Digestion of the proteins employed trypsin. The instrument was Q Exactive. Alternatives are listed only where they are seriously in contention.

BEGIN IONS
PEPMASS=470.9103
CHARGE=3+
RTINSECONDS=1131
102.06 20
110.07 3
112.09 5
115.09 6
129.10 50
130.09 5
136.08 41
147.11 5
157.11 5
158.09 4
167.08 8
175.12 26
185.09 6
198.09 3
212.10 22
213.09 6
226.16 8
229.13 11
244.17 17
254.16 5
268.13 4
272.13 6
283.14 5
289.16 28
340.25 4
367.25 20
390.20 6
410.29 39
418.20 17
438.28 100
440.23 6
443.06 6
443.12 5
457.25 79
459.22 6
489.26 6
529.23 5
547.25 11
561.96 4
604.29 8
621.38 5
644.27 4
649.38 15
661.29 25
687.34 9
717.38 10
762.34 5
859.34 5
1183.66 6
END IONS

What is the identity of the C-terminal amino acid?
Arginine (R)

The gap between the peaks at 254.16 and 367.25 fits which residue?
The spacing comes out at 113.09. That corresponds to leucine or isoleucine (L/I), residue mass 113.08.

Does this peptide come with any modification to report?
No reportable modification.

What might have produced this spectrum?
RPLAPNTNEENR
Conf.: confident

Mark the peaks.
102.06 immonium E, 112.09 immonium R-NH3, 157.11 y1-H2O, 158.09 y1-NH3, 175.12 y1, 254.16 b2, 272.13 y2-NH3, 283.14 APN internal, 289.16 y2, 367.25 b3, 410.29 a4, 418.20 y3, 438.28 b4, 529.23 y4-H2O, 547.25 y4, 621.38 a6, 644.27 y5-NH3, 649.38 b6, 661.29 y5, 762.34 y6

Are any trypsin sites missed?
No.

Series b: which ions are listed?
b2, b3, b4 and b6.

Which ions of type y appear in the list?
y1, y2, y3, y4, y5 and y6.